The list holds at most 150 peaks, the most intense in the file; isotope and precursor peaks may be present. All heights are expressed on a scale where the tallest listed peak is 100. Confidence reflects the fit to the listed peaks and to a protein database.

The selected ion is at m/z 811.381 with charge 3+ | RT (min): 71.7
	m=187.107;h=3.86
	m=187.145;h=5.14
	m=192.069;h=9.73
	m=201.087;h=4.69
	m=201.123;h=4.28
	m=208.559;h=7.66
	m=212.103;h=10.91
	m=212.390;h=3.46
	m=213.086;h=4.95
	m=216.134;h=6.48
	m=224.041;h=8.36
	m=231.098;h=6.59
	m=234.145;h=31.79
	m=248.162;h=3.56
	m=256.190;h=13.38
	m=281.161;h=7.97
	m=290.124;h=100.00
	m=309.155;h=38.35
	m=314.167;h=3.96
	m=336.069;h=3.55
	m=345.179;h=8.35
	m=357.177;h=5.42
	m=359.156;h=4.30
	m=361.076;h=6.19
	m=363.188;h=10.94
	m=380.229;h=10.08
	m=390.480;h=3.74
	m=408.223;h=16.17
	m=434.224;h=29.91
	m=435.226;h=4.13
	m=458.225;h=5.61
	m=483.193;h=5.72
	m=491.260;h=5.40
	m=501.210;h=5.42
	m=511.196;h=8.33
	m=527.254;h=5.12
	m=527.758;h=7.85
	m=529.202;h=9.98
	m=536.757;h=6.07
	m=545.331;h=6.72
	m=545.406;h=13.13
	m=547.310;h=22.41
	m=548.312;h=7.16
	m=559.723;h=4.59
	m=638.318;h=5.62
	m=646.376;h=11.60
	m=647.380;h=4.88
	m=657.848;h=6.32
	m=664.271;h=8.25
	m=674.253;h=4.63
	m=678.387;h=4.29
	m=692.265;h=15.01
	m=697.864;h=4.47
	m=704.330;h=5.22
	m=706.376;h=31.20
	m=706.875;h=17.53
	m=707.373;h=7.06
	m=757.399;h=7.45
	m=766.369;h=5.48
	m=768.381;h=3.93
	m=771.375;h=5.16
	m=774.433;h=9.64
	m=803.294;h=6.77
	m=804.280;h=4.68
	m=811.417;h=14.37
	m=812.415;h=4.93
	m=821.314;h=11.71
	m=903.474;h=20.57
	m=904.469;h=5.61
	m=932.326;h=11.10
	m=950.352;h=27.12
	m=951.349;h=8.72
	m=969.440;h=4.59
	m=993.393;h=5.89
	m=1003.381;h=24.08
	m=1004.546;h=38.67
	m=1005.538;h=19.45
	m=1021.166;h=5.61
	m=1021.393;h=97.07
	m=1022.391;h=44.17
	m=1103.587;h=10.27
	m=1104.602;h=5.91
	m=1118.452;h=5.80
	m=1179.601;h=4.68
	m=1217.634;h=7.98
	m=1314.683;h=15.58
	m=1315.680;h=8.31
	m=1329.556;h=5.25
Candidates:
1) EFDHYEEAPPNVTEQVIAESK, probability 0.99
Modifications: none
Backbone bonds with an ion: 15 of 20
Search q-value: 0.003
Taxon: Desulfovibrio ferrophilus
Neutral mass: 2431.121 Da
Specificity: one end was not made by the enzyme
Peak annotations: b8 1021.393, b8+i 1022.391, internal-PPN 309.155, y2 234.145, y13²⁺ 706.376, y4 434.224, b7 950.352, b8-H2O 1003.381, y5 547.310, y8 903.474, y13²⁺+i 706.875, internal-PPNV 408.223, y12 1314.683, b5 692.265, b6 821.314, y6 646.376, b7-H2O 932.326, y3 363.188, internal-PN 212.103, y10 1103.587, b4 529.202, y7 774.433, b7+i 951.349, y3-H2O 345.179, b8²⁺ 511.196, y12+i 1315.680, a5 664.271, y11 1217.634, y7-NH3 757.399, y5+i 548.312, y13²⁺+2i 707.373, b6-H2O 803.294, internal-TE 231.098, y2-H2O 216.134, y12²⁺ 657.848, a8 993.393, b9 1118.452, internal-PPNVTE 638.318, internal-VTEQ 458.225, a4 501.210, internal-EQV 357.177, b11 1329.556, internal-TE-H2O 213.086, y6+i 647.380, internal-EA 201.087, b5-H2O 674.253, b9²⁺ 559.723, y13-NH3²⁺ 697.864, internal-TEQ 359.156, internal-VT 201.123, y4+i 435.226

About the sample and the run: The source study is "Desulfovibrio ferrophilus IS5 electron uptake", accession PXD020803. The sample derives from Desulfovibrio ferrophilus. Conditions of this sample: strain: IS5; material: whole cells. Digest: trypsin. The instrument in this experiment was Q Exactive HF.